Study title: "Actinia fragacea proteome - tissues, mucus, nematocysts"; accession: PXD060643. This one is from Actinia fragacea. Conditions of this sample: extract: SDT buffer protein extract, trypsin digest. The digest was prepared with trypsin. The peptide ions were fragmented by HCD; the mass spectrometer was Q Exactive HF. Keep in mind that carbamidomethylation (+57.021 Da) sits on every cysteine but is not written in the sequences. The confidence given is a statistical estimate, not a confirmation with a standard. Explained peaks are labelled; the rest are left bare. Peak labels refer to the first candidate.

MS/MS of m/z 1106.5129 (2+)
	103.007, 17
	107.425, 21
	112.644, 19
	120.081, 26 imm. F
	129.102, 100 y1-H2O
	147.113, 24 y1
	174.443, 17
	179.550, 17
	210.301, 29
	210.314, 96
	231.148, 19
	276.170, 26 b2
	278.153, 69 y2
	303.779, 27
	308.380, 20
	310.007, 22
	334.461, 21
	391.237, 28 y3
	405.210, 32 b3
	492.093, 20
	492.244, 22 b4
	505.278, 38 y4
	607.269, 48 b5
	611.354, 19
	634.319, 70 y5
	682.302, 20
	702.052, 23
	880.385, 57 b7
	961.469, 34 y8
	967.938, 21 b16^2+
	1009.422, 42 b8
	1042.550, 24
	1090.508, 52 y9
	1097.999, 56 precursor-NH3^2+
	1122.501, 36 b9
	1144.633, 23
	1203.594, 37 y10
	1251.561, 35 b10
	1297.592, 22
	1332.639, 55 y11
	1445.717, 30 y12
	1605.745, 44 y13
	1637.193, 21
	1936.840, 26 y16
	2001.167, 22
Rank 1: KFESDCIELENNVENLMK [99%]
Matched intensity: 66%; Backbone bonds with an ion: 14 of 17; Order not shown by the fragments: K1-F2, N11-V13